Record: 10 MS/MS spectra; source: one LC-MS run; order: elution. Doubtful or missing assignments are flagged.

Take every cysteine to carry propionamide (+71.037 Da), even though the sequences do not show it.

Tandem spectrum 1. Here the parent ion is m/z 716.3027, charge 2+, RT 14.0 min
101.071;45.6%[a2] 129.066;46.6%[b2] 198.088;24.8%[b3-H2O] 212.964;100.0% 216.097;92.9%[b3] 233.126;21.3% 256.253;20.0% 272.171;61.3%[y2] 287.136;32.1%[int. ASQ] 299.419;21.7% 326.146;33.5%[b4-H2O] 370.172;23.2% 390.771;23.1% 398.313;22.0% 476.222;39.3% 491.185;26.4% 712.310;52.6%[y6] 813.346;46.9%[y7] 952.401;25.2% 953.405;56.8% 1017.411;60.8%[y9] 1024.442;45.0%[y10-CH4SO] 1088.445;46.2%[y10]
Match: GASQAGM(+15.99)TGYGM(+31.99)PR
Conf.: 0.80

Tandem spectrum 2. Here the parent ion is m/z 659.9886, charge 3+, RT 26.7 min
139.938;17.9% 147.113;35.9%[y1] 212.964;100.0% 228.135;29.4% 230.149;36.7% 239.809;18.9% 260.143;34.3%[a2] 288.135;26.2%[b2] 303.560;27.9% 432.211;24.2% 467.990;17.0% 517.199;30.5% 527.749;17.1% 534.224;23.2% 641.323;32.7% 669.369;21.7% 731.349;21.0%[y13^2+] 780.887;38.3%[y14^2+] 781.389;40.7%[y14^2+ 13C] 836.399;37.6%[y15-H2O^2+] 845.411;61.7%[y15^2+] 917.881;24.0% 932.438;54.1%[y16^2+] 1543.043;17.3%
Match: LCEVEEGDKEDVDKAVK isolated at M+1
Conf.: 0.90

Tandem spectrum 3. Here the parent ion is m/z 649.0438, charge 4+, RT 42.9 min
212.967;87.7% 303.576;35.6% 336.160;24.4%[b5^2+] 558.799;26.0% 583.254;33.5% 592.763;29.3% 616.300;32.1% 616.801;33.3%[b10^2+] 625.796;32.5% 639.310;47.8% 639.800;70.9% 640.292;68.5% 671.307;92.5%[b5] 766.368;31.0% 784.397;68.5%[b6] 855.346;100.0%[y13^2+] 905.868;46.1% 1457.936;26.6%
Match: QREEQLVSFDSHEEWNQM(+15.99)QR isolated at M+1
Conf.: 0.50
Competing matches: QREEQLVSFDSHEEW(+15.99)NQMQR isolated at M+1 (confidence 0.05)

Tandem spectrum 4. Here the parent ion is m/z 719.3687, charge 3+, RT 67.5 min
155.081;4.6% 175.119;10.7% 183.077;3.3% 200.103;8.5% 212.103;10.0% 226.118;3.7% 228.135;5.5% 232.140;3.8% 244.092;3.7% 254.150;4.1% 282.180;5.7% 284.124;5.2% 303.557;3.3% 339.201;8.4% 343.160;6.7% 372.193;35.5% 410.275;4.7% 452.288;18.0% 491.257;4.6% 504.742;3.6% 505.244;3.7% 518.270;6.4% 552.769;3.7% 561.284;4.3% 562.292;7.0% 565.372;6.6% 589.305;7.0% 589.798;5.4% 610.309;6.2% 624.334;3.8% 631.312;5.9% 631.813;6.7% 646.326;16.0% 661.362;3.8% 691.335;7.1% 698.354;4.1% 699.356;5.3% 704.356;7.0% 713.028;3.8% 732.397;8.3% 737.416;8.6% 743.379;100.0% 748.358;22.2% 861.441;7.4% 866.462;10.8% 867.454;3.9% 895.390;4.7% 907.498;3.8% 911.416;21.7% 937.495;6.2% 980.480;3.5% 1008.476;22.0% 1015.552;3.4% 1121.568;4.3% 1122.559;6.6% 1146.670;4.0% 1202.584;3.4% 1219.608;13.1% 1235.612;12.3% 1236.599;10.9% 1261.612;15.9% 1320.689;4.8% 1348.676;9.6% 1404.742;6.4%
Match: not identified

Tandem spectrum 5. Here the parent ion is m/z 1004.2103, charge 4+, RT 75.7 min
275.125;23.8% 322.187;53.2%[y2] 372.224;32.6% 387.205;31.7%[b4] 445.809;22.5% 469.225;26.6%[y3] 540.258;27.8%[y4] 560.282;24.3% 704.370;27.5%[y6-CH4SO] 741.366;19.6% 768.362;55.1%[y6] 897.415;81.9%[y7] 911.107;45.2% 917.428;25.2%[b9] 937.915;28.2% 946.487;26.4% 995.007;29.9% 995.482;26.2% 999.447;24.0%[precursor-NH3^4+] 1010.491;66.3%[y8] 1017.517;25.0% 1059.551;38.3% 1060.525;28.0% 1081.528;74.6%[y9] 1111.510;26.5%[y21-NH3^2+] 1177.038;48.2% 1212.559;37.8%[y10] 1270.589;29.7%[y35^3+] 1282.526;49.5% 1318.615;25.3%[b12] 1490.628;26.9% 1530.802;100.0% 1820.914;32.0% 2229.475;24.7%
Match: MAAISESNINLCGSHCGVSIGEDGPSQMALEDLAM(+15.99)FR isolated at M+2
Conf.: 0.85

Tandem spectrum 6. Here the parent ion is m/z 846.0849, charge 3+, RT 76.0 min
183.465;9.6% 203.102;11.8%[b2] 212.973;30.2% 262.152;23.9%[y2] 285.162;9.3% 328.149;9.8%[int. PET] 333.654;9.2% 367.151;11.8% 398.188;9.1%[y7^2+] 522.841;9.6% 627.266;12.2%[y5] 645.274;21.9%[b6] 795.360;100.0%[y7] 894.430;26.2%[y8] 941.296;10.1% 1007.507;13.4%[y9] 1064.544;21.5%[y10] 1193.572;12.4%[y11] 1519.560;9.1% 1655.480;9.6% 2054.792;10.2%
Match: TTDPETPVTLLSSEGIVPASYDSR isolated at M+1
Conf.: 0.90

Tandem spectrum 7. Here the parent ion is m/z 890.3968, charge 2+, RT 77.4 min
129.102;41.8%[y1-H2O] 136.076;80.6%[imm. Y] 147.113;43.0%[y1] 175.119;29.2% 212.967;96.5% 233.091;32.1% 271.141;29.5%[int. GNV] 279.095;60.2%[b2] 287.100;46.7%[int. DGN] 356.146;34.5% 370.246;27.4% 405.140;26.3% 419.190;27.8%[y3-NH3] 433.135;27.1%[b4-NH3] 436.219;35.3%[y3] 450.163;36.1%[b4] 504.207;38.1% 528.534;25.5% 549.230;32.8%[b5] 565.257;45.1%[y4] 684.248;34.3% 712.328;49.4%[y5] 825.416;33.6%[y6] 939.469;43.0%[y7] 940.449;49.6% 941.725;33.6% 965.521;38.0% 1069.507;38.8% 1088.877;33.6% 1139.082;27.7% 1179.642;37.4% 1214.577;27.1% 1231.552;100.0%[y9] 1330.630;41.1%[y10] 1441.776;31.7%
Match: YDGNVYENLFEW(+31.99)AK
Conf.: 0.90

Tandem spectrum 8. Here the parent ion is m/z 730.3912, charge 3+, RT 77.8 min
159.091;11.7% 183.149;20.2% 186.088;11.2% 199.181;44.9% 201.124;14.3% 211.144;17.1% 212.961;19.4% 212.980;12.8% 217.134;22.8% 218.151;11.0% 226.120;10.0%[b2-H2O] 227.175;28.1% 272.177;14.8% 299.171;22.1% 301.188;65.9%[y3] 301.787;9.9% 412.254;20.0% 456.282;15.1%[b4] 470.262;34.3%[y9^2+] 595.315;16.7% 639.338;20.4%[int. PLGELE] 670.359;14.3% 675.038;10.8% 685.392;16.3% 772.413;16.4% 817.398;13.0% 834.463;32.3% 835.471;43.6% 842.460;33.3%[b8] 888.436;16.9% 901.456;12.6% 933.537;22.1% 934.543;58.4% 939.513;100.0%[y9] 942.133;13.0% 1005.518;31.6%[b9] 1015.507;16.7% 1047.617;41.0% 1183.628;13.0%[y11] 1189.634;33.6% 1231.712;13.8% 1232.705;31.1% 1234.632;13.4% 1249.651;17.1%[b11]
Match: DKVILGTDYPFPLGELEPGK isolated at M+1
Conf.: 0.85

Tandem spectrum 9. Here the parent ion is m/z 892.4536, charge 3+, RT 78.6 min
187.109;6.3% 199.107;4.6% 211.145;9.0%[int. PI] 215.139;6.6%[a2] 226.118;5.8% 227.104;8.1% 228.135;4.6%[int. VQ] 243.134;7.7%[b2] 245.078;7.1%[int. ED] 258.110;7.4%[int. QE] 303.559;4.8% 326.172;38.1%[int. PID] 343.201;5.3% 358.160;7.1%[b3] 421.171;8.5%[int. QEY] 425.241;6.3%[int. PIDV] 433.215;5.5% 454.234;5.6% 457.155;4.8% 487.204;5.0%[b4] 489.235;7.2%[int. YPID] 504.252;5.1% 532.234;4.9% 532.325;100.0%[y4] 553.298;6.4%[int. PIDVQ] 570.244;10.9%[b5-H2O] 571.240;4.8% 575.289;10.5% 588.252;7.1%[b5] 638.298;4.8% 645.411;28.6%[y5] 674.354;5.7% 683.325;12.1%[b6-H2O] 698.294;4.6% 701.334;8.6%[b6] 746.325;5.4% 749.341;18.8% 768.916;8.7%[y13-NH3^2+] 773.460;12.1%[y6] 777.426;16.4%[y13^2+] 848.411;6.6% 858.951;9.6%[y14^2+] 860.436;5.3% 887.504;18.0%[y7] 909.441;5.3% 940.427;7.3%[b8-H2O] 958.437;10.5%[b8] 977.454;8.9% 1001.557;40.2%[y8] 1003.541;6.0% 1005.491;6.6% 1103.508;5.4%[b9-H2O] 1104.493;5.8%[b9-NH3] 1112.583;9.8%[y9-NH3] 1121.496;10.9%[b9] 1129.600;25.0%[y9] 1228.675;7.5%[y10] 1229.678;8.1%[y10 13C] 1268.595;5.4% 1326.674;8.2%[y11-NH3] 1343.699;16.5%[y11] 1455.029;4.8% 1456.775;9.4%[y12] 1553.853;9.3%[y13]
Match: LEDETIQEYPIDVQNNQLPFLR isolated at M+1
Conf.: 0.99

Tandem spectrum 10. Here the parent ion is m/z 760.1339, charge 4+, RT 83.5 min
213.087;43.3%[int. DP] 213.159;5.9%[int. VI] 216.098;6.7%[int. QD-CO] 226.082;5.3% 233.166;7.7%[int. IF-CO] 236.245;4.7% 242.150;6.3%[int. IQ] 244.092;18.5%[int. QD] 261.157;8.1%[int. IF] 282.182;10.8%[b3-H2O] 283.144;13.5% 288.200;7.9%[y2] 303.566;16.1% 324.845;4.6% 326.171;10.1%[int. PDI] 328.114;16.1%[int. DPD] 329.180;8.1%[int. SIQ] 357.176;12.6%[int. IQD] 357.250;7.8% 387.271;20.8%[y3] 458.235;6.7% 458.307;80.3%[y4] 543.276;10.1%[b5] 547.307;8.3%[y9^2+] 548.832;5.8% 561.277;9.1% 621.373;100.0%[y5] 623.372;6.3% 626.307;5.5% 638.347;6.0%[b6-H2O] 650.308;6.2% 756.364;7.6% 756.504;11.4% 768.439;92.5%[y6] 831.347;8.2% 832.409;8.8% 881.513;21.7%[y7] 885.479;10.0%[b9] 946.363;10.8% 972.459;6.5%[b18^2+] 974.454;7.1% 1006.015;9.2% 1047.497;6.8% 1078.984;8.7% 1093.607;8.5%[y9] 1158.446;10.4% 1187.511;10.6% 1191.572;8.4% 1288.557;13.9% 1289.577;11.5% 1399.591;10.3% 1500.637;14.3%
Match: VSIQDITGALGQMHDYVDPDIFYAVIR isolated at M+1
Conf.: 0.85

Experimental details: The sample was taken from Bos taurus. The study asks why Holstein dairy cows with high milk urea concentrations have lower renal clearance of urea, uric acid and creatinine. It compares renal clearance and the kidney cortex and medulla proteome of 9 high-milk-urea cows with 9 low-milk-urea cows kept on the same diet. The digesting enzyme was trypsin. Which instrument? Q Exactive HF.